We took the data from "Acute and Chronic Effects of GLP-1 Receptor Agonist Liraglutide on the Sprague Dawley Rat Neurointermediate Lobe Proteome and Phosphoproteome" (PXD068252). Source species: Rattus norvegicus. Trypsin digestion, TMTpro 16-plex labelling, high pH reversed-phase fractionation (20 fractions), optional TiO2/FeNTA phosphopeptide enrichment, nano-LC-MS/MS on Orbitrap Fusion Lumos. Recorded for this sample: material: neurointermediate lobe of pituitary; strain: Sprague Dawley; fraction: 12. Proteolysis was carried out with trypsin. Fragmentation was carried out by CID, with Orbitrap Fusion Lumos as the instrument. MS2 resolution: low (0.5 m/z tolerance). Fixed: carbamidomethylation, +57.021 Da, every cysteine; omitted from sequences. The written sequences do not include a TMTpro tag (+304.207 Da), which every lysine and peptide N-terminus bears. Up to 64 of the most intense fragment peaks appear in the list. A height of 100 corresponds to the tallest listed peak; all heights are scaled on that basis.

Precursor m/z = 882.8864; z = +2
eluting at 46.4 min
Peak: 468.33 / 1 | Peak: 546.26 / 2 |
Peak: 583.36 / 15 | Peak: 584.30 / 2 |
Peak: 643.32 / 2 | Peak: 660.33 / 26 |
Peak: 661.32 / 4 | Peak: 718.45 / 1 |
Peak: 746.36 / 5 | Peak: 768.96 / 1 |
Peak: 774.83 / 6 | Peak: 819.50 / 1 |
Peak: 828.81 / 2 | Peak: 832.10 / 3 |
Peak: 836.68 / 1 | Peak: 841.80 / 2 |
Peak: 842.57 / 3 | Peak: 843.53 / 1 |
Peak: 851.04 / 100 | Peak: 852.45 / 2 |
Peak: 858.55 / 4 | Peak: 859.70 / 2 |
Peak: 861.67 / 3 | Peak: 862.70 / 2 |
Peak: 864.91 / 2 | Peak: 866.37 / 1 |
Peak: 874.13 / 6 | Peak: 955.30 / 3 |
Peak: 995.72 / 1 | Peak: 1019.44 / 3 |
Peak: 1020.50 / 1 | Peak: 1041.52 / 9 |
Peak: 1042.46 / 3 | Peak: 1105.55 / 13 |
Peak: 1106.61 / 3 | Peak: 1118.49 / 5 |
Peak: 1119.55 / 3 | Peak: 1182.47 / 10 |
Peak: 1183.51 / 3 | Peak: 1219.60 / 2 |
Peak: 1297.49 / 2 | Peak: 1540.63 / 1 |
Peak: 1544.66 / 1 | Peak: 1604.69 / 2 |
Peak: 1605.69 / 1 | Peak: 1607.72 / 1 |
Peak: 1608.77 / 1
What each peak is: 546.26 y_4, 660.33 y_5 +N, 1019.44 y_8 +PM[Oxidation]D, 1182.47 y_9 +Y, 468.33 b_1 +Y, 583.36 b_2 +D, 746.36 b_3 +Y, 1105.55 b_6 +PM[Oxidation]D, 1219.60 b_7 +N, 718.45 a_3, 874.13 precursor-H2O(2+), 584.30 b_2 iso1, 661.32 y_5 iso1, 1020.50 y_8 iso1, 1106.61 b_6 iso1, 1183.51 y_9 iso1
Best hit: YDYPM[Oxidation]DNPNCR
Reliability: 0.99
Molecular formula: C68[13C]7H110N18[15N]2O25S2
Calculated monoisotopic mass: 1763.7568 Da
Precursor error: +0.8 ppm
Matched intensity: 37%
Cleavages seen: 5 of 10
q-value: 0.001
Order taken from the database: P4-D6, P8-R11